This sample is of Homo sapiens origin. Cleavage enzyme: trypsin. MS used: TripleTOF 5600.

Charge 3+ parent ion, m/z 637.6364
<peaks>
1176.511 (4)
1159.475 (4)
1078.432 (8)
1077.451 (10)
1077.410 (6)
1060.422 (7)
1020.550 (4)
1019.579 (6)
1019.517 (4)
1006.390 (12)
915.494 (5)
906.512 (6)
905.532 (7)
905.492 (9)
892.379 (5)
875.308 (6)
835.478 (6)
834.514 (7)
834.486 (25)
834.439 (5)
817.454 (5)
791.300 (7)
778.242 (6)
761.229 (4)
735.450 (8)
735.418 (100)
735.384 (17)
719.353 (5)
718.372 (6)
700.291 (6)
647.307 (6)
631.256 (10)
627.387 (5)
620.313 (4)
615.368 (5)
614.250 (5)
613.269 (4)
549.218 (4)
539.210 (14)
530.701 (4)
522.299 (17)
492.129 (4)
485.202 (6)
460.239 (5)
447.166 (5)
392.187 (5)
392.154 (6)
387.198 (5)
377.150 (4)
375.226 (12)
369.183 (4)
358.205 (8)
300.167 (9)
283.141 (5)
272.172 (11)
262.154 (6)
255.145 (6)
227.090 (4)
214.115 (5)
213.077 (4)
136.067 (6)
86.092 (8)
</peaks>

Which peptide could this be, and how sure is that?
  WLSDEC(+57.02)TNAVVNFLSR - 99%

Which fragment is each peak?
y6 735.418, y7 834.486, y4 522.299, b8 1006.390, a2 272.172, b9 1077.451, b2 300.167, y3-NH3 358.205, y8 905.532, b6 791.300, b9-NH3 1060.422, y9 1019.579, y2 262.154, y7-NH3 817.454, int. C(+57.02)TNA 447.166, b3 387.198, b5-H2O 613.269, b10-NH3 1159.475, b10 1176.511

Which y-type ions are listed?
y2, y4, y6, y7, y8 and y9.

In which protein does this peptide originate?
Enoyl-CoA delta isomerase 2 (ECI2, O75521), residues 375 to 390.

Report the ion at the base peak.
The identity of the m/z 735.418 peak is y6: the last 6 residues (VNFLSR), charge 1+.